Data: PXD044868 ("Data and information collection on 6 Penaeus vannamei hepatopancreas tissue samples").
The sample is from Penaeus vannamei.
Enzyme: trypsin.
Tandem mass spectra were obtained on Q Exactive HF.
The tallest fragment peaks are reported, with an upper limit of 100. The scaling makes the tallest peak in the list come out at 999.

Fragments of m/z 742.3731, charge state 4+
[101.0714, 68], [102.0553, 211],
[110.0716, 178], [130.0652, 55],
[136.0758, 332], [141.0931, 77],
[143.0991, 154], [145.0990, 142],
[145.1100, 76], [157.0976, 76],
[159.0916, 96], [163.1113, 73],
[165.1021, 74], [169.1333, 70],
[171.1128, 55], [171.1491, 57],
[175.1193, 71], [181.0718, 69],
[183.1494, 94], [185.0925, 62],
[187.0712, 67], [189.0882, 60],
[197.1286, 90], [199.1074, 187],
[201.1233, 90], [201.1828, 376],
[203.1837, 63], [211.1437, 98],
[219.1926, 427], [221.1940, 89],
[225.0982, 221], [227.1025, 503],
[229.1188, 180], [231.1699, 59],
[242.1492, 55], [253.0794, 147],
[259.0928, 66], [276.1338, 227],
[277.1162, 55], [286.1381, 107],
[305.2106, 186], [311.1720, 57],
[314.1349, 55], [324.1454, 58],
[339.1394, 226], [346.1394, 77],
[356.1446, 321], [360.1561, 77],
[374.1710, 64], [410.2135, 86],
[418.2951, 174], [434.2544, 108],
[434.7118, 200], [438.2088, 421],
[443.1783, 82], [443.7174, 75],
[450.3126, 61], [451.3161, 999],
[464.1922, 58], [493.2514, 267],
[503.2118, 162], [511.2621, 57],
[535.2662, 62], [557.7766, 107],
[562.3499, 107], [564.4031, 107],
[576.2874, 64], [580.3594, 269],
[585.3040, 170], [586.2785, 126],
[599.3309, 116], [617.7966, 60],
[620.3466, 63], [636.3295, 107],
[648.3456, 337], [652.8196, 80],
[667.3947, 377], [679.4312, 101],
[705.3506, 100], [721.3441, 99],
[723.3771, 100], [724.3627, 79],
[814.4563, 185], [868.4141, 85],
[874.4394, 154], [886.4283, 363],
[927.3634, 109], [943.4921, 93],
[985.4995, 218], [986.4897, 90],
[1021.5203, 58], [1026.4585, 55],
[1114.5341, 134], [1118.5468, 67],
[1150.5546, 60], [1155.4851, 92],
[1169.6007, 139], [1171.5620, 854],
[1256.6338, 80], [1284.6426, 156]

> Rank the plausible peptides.
SHNVPLPEFETAFQLSPEEFSEK(itraq8) - near certain, 99%

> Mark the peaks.
101.07: imm(Q), 102.06: imm(E), 110.07: imm(H), 225.10: b2, 305.21: intact tag, 311.17: int NVP, 314.13: int SPE, 339.14: b3, 356.14: int PEE, 374.17: int PEF, 410.21: a4, 438.21: b4, 443.18: int SPEE, 451.32: y1, 503.21: int PEFE, 511.26: b9 2+, 535.27: b5, 562.35: y2-H2O, 576.29: y7-H2O 2+, 580.36: y2, 585.30: y7 2+, 617.80: b11-NH3 2+, 648.35: b6, 652.82: b12-H2O 2+, 667.39: y3, 814.46: y4, 874.44: b8, 943.49: y5, 1021.52: b9, 1150.55: b10, 1169.60: y7, 1256.63: y8

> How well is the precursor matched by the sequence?
The theoretical m/z is 742.3736, which gives an error of -0.6 ppm.